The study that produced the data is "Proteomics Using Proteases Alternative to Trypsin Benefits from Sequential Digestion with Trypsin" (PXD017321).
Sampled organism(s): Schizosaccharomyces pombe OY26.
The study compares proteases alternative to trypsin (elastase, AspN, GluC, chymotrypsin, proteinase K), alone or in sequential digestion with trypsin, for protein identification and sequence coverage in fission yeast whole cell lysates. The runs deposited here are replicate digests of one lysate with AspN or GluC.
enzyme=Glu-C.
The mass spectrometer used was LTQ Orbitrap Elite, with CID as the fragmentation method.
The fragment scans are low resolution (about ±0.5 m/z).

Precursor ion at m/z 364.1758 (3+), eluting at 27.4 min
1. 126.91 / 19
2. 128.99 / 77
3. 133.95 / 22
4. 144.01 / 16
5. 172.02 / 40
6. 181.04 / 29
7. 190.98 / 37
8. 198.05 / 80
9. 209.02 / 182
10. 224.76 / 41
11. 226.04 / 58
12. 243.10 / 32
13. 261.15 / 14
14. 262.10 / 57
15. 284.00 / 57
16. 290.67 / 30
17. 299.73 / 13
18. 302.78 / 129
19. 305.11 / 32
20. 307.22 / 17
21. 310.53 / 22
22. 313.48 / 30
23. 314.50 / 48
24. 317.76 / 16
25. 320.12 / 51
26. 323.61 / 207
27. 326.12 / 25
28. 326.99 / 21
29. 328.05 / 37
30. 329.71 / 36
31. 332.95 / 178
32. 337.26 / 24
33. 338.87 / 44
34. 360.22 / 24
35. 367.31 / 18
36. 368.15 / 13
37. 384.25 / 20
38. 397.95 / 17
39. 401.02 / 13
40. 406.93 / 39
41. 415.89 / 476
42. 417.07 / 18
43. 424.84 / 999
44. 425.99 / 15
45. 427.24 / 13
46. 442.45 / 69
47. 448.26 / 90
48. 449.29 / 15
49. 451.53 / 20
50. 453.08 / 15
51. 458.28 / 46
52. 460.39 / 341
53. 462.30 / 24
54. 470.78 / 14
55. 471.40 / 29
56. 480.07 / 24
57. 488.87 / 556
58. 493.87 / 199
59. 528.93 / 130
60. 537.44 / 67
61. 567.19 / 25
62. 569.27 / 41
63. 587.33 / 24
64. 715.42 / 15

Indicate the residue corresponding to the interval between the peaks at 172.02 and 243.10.
The gap equals 71.08 and corresponds to alanine (A), which has a residue mass of 71.04.

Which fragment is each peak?
133.95: y1 | 262.10: y2 | 448.26: y4 | 302.78: y5²⁺ | 360.22: y6²⁺ | 424.84: y7²⁺ | 460.39: y8²⁺ | 488.87: y9²⁺ | 172.02: b2 | 243.10: b3 | 226.04: b3-NH3 | 449.29: y4 13C

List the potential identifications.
{"NGAEDRSVKD": "99%"}